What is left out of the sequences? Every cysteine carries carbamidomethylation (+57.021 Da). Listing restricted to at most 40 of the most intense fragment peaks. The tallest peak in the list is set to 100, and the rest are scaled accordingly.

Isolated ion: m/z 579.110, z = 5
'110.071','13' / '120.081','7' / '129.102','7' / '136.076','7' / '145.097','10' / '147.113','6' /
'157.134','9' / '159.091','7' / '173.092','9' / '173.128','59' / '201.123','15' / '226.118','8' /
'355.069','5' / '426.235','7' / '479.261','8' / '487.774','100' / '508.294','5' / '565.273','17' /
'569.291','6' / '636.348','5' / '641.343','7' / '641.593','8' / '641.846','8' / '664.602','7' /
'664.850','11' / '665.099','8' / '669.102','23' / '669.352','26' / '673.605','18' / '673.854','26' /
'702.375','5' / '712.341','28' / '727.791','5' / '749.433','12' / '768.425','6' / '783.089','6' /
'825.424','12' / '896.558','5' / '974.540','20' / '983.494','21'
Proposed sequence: SLESQLEKQQKDLSEDHSSLLLHVK
Match confidence: 0.60
Fragment assignments:
173.128,a2
673.854,y12-H2O^2+
201.123,b2
110.071,Imm-H
641.846,b11-NH3^2+
641.343,b11-H2O^2+
129.102,y1-H2O
783.089,y20^3+
147.113,y1
896.558,y8
702.375,y18^3+

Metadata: Source species: Homo sapiens. Digestion enzyme: trypsin. Fragmentation method: HCD.